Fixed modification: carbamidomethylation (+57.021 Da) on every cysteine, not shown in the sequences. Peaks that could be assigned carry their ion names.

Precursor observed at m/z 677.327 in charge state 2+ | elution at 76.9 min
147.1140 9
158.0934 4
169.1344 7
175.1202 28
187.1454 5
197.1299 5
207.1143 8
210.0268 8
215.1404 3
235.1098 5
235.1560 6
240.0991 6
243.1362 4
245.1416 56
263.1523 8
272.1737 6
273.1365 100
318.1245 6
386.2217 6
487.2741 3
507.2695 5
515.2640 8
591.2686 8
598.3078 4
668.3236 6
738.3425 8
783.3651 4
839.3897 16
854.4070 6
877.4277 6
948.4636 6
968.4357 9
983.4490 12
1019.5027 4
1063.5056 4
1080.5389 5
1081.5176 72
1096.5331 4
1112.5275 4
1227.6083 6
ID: no confident match
Observed mass: 1352.639 Da

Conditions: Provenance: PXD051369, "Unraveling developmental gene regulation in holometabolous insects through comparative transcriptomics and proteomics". This one is from Bombyx mori. The sample: material: whole animal; time: egg, freshly laid (white); stage: egg. For digestion, trypsin was used. Spectra were acquired by HCD fragmentation; the instrument was Orbitrap Exploris 480.